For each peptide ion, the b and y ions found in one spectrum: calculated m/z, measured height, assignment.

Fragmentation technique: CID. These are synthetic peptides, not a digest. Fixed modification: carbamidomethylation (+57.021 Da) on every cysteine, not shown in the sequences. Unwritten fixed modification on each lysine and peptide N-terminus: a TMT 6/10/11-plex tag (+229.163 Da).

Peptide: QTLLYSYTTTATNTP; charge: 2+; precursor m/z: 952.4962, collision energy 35
685.445 <250> "b4"
848.508 <750> "b5"
935.540 <750> "b6"
1098.603 <500> "b7"
1199.651 <500> "b8"
1300.699 <500> "b9"
1401.746 <500> "b10"
1472.783 <750> "b11"
1573.831 <1000> "b12"
1687.874 <250> "b13"

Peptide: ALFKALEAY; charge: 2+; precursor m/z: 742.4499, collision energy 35
301.207 <60> "b1"
414.291 <70> "b2"
459.812 <150> "b4++"
495.245 <260> "y4"
535.808 <30> "y7++"
551.873 <420> "b6++"
561.360 <50> "b3"
592.350 <260> "y8++"
616.394 <1000> "b7++"
651.913 <660> "b8++"
918.618 <30> "b4"
923.540 <60> "y6"
989.655 <20> "b5"
1070.608 <90> "y7"
1102.739 <20> "b6"
1183.692 <80> "y8"

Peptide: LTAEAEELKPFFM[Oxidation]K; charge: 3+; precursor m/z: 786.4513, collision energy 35
343.254 <80> "b1"
376.276 <70> "y1"
444.302 <40> "b2"
457.754 <20> "y5++"
515.339 <40> "b3"
523.311 <20> "y2"
636.383 <60> "y6++"
644.382 <110> "b4"
670.380 <40> "y3"
692.925 <170> "y7++"
715.419 <20> "b5"
722.427 <1000> "b9++"
757.446 <120> "y8++"
770.953 <20> "b10++"
821.968 <30> "y9++"
844.461 <210> "b6"
857.486 <90> "y10++"
914.501 <470> "y5"
918.021 <40> "b12++"
922.007 <40> "y11++"
957.526 <70> "y12++"
973.504 <130> "b7"
991.539 <40> "b13++"
1008.050 <190> "y13++"
1086.588 <40> "b8"
1443.846 <60> "b9"

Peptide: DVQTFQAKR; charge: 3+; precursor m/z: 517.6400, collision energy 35
175.119 <135> "y1"
302.211 <38> "y3++"
345.197 <250> "b1"
366.240 <38> "y4++"
439.774 <58> "y5++"
444.266 <154> "b2"
490.298 <77> "y6++"
532.377 <38> "y2"
554.327 <96> "y7++"
572.324 <250> "b3"
603.414 <58> "y3"
603.861 <1000> "y8++"
673.372 <289> "b4"
688.901 <635> "b8++"
731.473 <38> "y4"
820.440 <77> "b5"
948.499 <38> "b6"
979.589 <19> "y6"

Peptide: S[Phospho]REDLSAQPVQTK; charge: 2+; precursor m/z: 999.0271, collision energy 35
376.276 <180> "y1"
397.169 <20> "b1"
477.323 <120> "y2"
544.319 <10> "y8++"
553.270 <10> "b2"
605.382 <140> "y3"
682.312 <60> "b3"
704.450 <20> "y4"
797.339 <240> "b4"
800.946 <90> "y12++"
801.503 <800> "y5"
811.393 <180> "b12++"
910.423 <1000> "b5"
929.562 <180> "y6"
1068.492 <50> "b7"
1087.631 <140> "y8"
1196.551 <170> "b8"
1200.715 <570> "y9"
1315.742 <60> "y10"
1392.672 <40> "b10"
1444.785 <20> "y11"
1520.731 <20> "b11"
1600.886 <40> "y12"
1621.778 <10> "b12"

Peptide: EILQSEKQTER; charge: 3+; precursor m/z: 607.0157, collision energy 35
175.119 <52> "y1"
304.162 <39> "y2"
359.213 <143> "b1"
405.209 <26> "y3"
445.766 <325> "y5++"
472.297 <182> "b2"
510.288 <26> "y6++"
533.268 <39> "y4"
553.804 <65> "y7++"
585.381 <234> "b3"
617.833 <26> "y8++"
643.890 <273> "b7++"
674.375 <182> "y9++"
707.919 <299> "b8++"
713.440 <130> "b4"
730.917 <351> "y10++"
758.443 <195> "b9++"
800.472 <104> "b5"
822.964 <1000> "b10++"
890.526 <39> "y5"
929.514 <104> "b6"
1106.600 <26> "y7"
1286.772 <13> "b7"

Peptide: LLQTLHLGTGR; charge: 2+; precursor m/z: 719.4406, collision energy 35
232.140 <20> "y2"
333.188 <30> "y3"
343.254 <600> "b1"
377.222 <80> "y7++"
390.210 <300> "y4"
427.746 <20> "y8++"
456.338 <480> "b2"
468.297 <550> "b6++"
503.294 <440> "y5"
524.839 <170> "b7++"
548.317 <40> "y10++"
553.350 <210> "b8++"
584.397 <440> "b3"
603.874 <140> "b9++"
632.385 <130> "b10++"
640.353 <660> "y6"
685.445 <500> "b4"
753.437 <310> "y7"
798.529 <660> "b5"
854.484 <620> "y8"
935.588 <490> "b6"
982.543 <730> "y9"
1048.672 <210> "b7"
1095.627 <1000> "y10"
1105.693 <80> "b8"
1206.741 <10> "b9"
1263.762 <110> "b10"

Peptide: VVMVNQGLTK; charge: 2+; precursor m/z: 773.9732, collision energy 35
329.239 <620> "b1"
376.276 <380> "y1"
428.307 <720> "b2"
477.323 <460> "y2"
494.803 <20> "y7++"
559.348 <910> "b3"
560.323 <270> "y8++"
590.407 <140> "y3"
647.429 <680> "y4"
658.416 <790> "b4"
889.530 <1000> "y6"
900.517 <390> "b6"
957.539 <160> "b7"
988.599 <570> "y7"
1070.623 <290> "b8"
1119.639 <770> "y8"
1171.671 <210> "b9"
1218.708 <900> "y9"

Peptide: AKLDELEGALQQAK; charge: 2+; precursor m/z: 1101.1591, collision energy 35
376.276 <130> "y1"
447.313 <120> "y2"
575.371 <130> "y3"
629.376 <40> "b7++"
657.887 <70> "b8++"
658.465 <220> "b2"
693.406 <90> "b9++"
703.430 <140> "y4"
715.888 <10> "y11++"
749.948 <70> "b10++"
771.549 <100> "b3"
772.430 <20> "y12++"
813.977 <50> "b11++"
816.514 <150> "y5"
878.006 <80> "b12++"
886.576 <1000> "b4"
887.551 <360> "y6"
913.525 <60> "b13++"
944.573 <460> "y7"
951.059 <170> "y13++"
1015.619 <250> "b5"
1073.615 <140> "y8"
1128.703 <130> "b6"
1186.699 <190> "y9"
1257.745 <400> "b7"
1314.767 <140> "b8"
1315.742 <560> "y10"
1385.804 <200> "b9"
1430.769 <140> "y11"
1498.888 <150> "b10"
1543.853 <100> "y12"
1626.947 <130> "b11"
1755.005 <120> "b12"
1826.042 <90> "b13"
1901.111 <20> "y13"

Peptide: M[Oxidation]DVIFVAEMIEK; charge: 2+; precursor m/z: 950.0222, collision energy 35
376.276 <1000> "y1"
377.206 <214> "b1"
492.233 <405> "b2"
505.318 <714> "y2"
524.799 <24> "y7++"
591.301 <357> "b3"
618.402 <405> "y3"
654.875 <24> "y9++"
704.385 <619> "b4"
749.443 <667> "y4"
761.923 <95> "y11++"
851.453 <810> "b5"
878.485 <405> "y5"
1021.559 <238> "b7"
1048.591 <476> "y7"
1150.602 <286> "b8"
1195.659 <833> "y8"
1281.642 <238> "b9"
1308.744 <476> "y9"
1394.726 <262> "b10"
1407.812 <762> "y10"
1522.839 <262> "y11"
1523.769 <786> "b11"

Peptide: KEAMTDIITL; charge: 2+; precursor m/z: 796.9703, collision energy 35
459.318 <20> "y4"
510.302 <20> "b5++"
567.815 <980> "b6++"
587.428 <30> "b1"
624.357 <1000> "b7++"
680.899 <830> "b8++"
716.471 <30> "b2"
731.423 <330> "b9++"
787.508 <70> "b3"
918.548 <20> "b4"
1019.596 <10> "b5"
1134.623 <30> "b6"
1247.707 <50> "b7"
1360.791 <40> "b8"

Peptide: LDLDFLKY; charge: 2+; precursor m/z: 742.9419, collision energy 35
343.254 <120> "b1"
457.763 <50> "y5++"
458.281 <620> "b2"
539.339 <230> "y2"
571.365 <90> "b3"
652.423 <870> "y3"
686.392 <1000> "b4"
799.492 <950> "y4"
833.461 <150> "b5"
914.518 <220> "y5"
946.545 <180> "b6"
1027.603 <570> "y6"
1142.630 <280> "y7"